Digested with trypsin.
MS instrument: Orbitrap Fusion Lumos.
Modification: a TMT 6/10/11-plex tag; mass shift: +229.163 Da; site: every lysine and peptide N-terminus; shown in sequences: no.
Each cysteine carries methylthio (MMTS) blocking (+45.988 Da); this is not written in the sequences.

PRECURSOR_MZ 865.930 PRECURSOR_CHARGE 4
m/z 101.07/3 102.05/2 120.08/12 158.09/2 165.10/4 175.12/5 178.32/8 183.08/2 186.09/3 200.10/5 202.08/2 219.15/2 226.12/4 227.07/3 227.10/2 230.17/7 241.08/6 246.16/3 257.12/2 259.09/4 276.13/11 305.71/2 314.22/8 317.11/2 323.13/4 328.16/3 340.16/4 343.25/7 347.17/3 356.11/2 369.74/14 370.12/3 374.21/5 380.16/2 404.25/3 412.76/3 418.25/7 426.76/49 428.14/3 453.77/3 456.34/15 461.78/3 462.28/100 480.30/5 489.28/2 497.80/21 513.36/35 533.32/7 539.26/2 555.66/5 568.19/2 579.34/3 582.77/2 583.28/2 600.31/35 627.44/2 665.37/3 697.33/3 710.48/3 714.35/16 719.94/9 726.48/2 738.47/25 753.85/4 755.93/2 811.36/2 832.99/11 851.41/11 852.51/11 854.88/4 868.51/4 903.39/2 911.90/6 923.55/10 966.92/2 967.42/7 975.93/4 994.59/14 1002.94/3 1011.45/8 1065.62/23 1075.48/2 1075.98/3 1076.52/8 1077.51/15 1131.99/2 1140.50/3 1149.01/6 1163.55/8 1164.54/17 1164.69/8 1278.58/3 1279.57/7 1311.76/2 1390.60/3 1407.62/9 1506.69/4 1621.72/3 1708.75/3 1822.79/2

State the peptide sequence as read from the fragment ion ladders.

For precursor m/z 865.930 and charge 4+: neutral mass 3459.691 Da.

The y-ion series, read from the C-terminus, with a start of 19.018 (water plus a proton):
y1 175.12: +156.10 = R
y2 246.16: +71.04 = A
y3 374.21: +128.05 = Q
y5 600.31: +226.10 = a gap that could be E + P
y6 714.35: +114.04 = N
y7 851.41: +137.06 = H
y9 1077.51: +226.10 = a gap that could be E + P
y10 1164.54: +87.03 = S
y11 1279.57: +115.03 = D
y12 1407.62: +128.05 = Q
y13 1506.69: +99.07 = V
y14 1621.72: +115.03 = D
y15 1708.75: +87.03 = S
y16 1822.79: +114.04 = N
What is left from the last y ion to MH+: 1637.91 = a gap of unknown composition

b ladder, starting at 1.007 for a proton, read from the N-terminus:
b1 343.25: +342.24 = L/I with the terminal +229.16
b2 456.34: +113.09 = L/I
b3 513.36: +57.02 = G
b5 738.47: +225.11 = a gap that could be P + Q
b6 852.51: +114.04 = N
b7 923.55: +71.04 = A
b8 994.59: +71.04 = A
b9 1065.62: +71.03 = A
b10 1164.69: +99.07 = V
b11 1311.76: +147.07 = F

Between the cleavages of b 1311.76 and y 1822.79, by the precursor mass: 327.16 = a gap of unknown composition

What the steps support is LLG[gap 225.11]NAAAVF[gap 327.16]NSDVQDS[gap 226.10]HN[gap 226.10]QAR; they leave the rest open. Each L may be isoleucine.

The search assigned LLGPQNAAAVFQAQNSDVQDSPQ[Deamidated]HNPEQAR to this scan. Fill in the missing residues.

- PQ: calculated 225.111, observed 225.11
- QAQ: calculated 327.154, observed 327.16
- PQ[Deamidated]: calculated 226.095, observed 226.10
- PE: calculated 226.095, observed 226.10
Whole peptide: calculated 3459.697 Da, measured 3459.691.

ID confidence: almost certain, 98%
Ion assignments: 600.31 (y5) | 513.36 (b3) | 738.47 (b5) | 1065.62 (b9) | 1164.54 (y10) | 714.35 (y6) | 456.34 (b2) | 1077.51 (y9) | 994.59 (b8) | 120.08 (Imm-F) | 276.13 (int. FQ) | 852.51 (b6) | 851.41 (y7) | 923.55 (b7) | 1407.62 (y12) | 1011.45 (y18²⁺) | 1164.69 (b10) | 1279.57 (y11) | 967.42 (y17-NH3²⁺) | 343.25 (b1) | 230.17 (tag ion) | 1149.01 (y20²⁺) | 911.90 (y16²⁺) | 374.21 (y3) | 175.12 (y1) | 200.10 (int. QA) | 340.16 (int. PQN) | 854.88 (y15²⁺) | 753.85 (y13²⁺) | 1506.69 (y13) | 226.12 (int. PQ) | 975.93 (y17²⁺) | 1075.98 (y19²⁺ iso1) | 246.16 (y2) | 1140.50 (y20-NH3²⁺) | 101.07 (Imm-Q) | 697.33 (y6-NH3) | 186.09 (int. NA) | 1002.94 (y18-NH3²⁺) | 1708.75 (y15) | 1621.72 (y14) | 347.17 (int. FQA) | 1390.60 (y12-NH3) | 710.48 (a5) | 328.16 (int. QAQ) | 903.39 (y16-NH3²⁺) | 1822.79 (y16) | 317.11 (int. NSD) | 583.28 (y5-NH3) | 102.05 (Imm-E) | 158.09 (y1-NH3) | 1075.48 (y19²⁺) | 582.77 (y10²⁺) | 227.10 (int. PQ[Deamidated]) | 202.08 (int. NS) | 966.92 (y17-H2O²⁺) | 811.36 (y14²⁺) | 1311.76 (b11) | 539.26 (y9²⁺) | 257.12 (int. NAA)